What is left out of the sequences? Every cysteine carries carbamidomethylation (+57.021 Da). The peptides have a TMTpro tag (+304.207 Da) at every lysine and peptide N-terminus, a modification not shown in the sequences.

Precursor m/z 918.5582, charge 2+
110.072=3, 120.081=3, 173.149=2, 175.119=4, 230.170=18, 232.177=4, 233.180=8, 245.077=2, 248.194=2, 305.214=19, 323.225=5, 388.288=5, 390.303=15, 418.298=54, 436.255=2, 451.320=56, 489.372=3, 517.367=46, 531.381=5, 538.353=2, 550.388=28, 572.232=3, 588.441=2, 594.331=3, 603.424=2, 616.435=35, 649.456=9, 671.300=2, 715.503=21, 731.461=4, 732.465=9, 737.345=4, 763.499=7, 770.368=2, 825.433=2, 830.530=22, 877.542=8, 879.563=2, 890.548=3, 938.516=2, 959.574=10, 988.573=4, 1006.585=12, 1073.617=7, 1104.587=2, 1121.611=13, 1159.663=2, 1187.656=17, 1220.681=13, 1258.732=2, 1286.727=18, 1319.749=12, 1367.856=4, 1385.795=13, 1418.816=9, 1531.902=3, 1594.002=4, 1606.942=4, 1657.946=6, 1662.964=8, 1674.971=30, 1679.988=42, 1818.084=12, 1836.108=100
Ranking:
  LVVVDENNVVK - 99%
Modifications: only the fixed ones
Elemental formula: C70[13C]14H144N16[15N]4O24
Monoisotopic mass: 1835.1013 Da
Error: +0.3 ppm
Matched intensity: 72%
Cleavages seen: 10 of 10
Protein match: 5'-AMP-activated protein kinase subunit gamma-1 (PRKAG1, A0A9F5IP72)
Position in protein: 329-339
Residues the ladder does not order: none
Peak assignments:
110.072=3 ?, 120.081=3 ?, 173.149=2 ?, 175.119=4 ?, 230.170=18 ?, 232.177=4 ?, 233.180=8 ?, 245.077=2 int(DE), 248.194=2 ?, 305.214=19 tag ion, 323.225=5 ?, 388.288=5 ?, 390.303=15 a1, 418.298=54 b1, 436.255=2 ?, 451.320=56 y1, 489.372=3 a2, 517.367=46 b2, 531.381=5 ?, 538.353=2 ?, 550.388=28 y2, 572.232=3 ?, 588.441=2 a3, 594.331=3 ?, 603.424=2 ?, 616.435=35 b3, 649.456=9 y3, 671.300=2 ?, 715.503=21 b4, 731.461=4 ?, 732.465=9 ?, 737.345=4 ?, 763.499=7 y4, 770.368=2 ?, 825.433=2 ?, 830.530=22 b5, 877.542=8 y5, 879.563=2 ?, 890.548=3 ?, 938.516=2 ?, 959.574=10 b6, 988.573=4 y6-H2O, 1006.585=12 y6, 1073.617=7 b7, 1104.587=2 y7-NH3, 1121.611=13 y7, 1159.663=2 a8, 1187.656=17 b8, 1220.681=13 y8, 1258.732=2 a9, 1286.727=18 b9, 1319.749=12 y9, 1367.856=4 ?, 1385.795=13 b10, 1418.816=9 y10, 1531.902=3 ?, 1594.002=4 ?, 1606.942=4 ?, 1657.946=6 ?, 1662.964=8 ?, 1674.971=30 ?, 1679.988=42 ?, 1818.084=12 ?, 1836.108=100 p

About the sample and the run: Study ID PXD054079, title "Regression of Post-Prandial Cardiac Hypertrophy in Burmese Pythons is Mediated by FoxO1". Sample: Python bivittatus. The sample: material: heart ventricle tissue; mixed: pooled feeding timepoints (TMT multiplex). Digestion protease: trypsin. Acquisition was done on Q Exactive HF-X. The peak lists were processed by MaxQuant, which moves fragments of known charge to their 1+ m/z.